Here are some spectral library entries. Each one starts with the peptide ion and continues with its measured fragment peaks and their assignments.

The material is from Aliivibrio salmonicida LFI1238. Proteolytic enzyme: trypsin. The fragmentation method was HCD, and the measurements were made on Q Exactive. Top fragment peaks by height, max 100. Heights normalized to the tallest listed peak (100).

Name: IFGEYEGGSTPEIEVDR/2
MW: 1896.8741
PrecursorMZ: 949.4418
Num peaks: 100
136.076 40 Y immonium
147.113 17
155.118 4
173.128 24
175.119 41 y1
183.113 14
187.071 16 int(GE)
199.108 5 int(TP)
199.180 11
200.139 4
201.123 47
205.097 18 int(FG)
211.108 4
212.066 4
216.134 14
227.102 4 int(PE)
227.175 6
228.134 15
229.093 8
233.165 60 a2
234.145 86
243.134 4 int(EI)
244.093 10 int(EGG)
247.107 5
249.159 5
251.102 4
253.118 5
261.160 39 b2
262.085 4
265.118 10 int(EY-CO)
269.186 6
275.103 4 int(EY-H2O)
279.098 8
290.145 10 y2
293.113 28 int(EY)
296.197 85
297.155 5
306.144 5
314.207 32
318.181 30 b3
325.150 5
334.139 36 int(FGE)
341.109 4
341.218 5
342.177 4
343.161 4 int(GSTP)
347.229 31
350.134 30 int(GEY)
358.135 4
389.214 18 y3
391.128 8
399.296 7
402.202 6
410.239 7
419.228 14 a4
427.291 5
429.213 4 b4-H2O
447.224 15 b4
469.203 6
471.219 3
479.178 5 int(GEYE)
497.203 13 int(FGEY)
510.292 34
518.257 24 y4
565.264 6
582.292 5
608.236 4
625.319 34
626.246 5
631.340 19 y5
638.350 4
724.387 19
840.407 4 y7-NH3
853.431 8
857.435 77 y7
914.458 5
958.483 23 y8
967.472 16
1045.516 22 y9
1050.509 13
1102.537 31 y10
1114.508 18
1141.549 6 y11-H2O
1159.559 100 y11
1179.556 8
1225.538 4
1243.551 10
1270.593 11 y12-H2O
1288.601 52 y12
1293.596 8
1340.565 4
1357.594 11
1390.621 4
1407.638 13
1451.665 37 y13
1454.614 7
1471.637 17
1520.721 4
1584.716 5
1637.729 18 y15
Match confidence: very high, 99%

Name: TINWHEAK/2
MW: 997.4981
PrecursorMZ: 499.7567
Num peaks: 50
70.066 11
72.081 9
74.061 13 a1
84.045 3 E-H2O immonium
84.081 12 K-NH3 immonium
86.097 39 L/I immonium
86.099 1
87.056 4 N immonium
92.173 6
101.071 10
102.055 1 E immonium
110.072 11 H immonium
120.081 4
124.040 1
129.102 19 y1-H2O
130.086 6 y1-NH3
136.076 8
142.123 3
143.118 5
147.113 7 y1
157.098 1
173.128 9
175.119 2
183.149 1
186.124 1
187.135 2
187.144 100 a2
187.153 2
199.181 1
201.123 3 y2-NH3
209.093 1
215.139 12 b2
218.150 5 y2
235.144 6
239.114 1 int(HE-CO)
267.109 7 int(HE)
324.145 1 int(WH)
329.182 4 b3
347.193 2 y3
384.177 1 y6-NH3++
392.689 1 y6++
438.188 5 int(NWH)
449.235 1 y7++
484.250 8 y4
523.189 1
567.232 2 int(NWHE)
669.403 1
686.380 1
767.344 1 y6-NH3
784.371 10 y6
Match confidence: very high, 99%

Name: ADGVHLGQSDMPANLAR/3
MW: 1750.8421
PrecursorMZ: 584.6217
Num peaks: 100
121.084 3
129.102 17
130.086 5
136.076 15
141.066 8
141.102 13 int(PA-CO)
143.118 4
147.113 7
155.118 7
157.061 2
158.092 6 y1-NH3
159.076 7 a2
169.097 7 int(PA)
169.133 3
171.076 2
175.119 25 y1
183.113 8
185.165 3
186.087 2 int(GQ)
187.071 8 b2
187.144 3
197.128 4
200.139 37 int(NL-CO)
201.123 6
203.066 4 int(SD)
211.108 3
215.139 3
218.059 2
228.134 6 int(NL)
229.118 2
235.108 17
235.119 4
244.093 2 b3
246.155 5 y2
249.100 6
249.160 3
251.150 4 int(HL)
255.109 3
256.025 7
263.102 7
266.124 3
283.140 9 int(PAN)
288.203 3
294.156 4 int(GVH)
297.156 3 b6++
299.171 3 int(LGQ)
321.190 38 y6++
359.240 5 y3
365.192 4
368.228 3
394.701 3
396.224 3 int(PANL)
443.227 7
443.725 9
452.224 4 a5
473.283 18 y4
480.219 8 b5
500.746 2
518.202 4
523.261 2
542.304 9
544.320 23 y5
549.258 3
558.257 3
565.309 4 a6
590.282 8
593.304 9 b6
610.294 3
624.346 5 y6-NH3
638.290 6
641.372 100 y6
647.795 3
650.323 3 b7
697.326 13
712.448 3
720.433 2
740.441 4
744.336 5
748.382 3
752.844 7
761.848 34
772.411 10 y7
776.371 3
778.387 5 b8
794.377 9
818.498 3
819.498 5
823.380 6
838.369 3
860.387 4
867.435 9
882.430 3
885.443 3
909.405 3
946.430 4
962.434 3 b10-H2O
980.442 24 b10
1010.478 3
1023.455 5
1111.481 5 b11
Match confidence: very high, 99%

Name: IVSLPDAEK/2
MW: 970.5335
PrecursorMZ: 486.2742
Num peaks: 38
69.071 2
70.066 6 P immonium
72.081 18 V immonium
74.061 1
84.045 1 E-H2O immonium
84.081 5 K-NH3 immonium
86.097 100 L/I immonium
101.071 4
110.072 2
120.081 6
129.102 6 y1-H2O
130.086 1 y1-NH3
136.076 2
143.118 1
147.113 4 y1
173.128 2 int(SL-CO)
175.119 1
185.092 2 int(PD-CO)
185.165 61 a2
187.108 1 int(VS)
187.144 3
201.123 1 int(SL)
207.113 1
213.087 4 int(PD)
213.160 17 b2
258.144 2 y2-H2O
276.155 2 y2
280.140 1 y5++
282.181 4 b3-H2O
284.124 4 int(PDA)
300.191 3 b3
347.192 5 y3
385.171 1
413.166 5 int(PDAE)
541.263 1 y5-H2O
559.272 16 y5
672.354 1 y6
759.387 9 y7
Match confidence: very high, 99%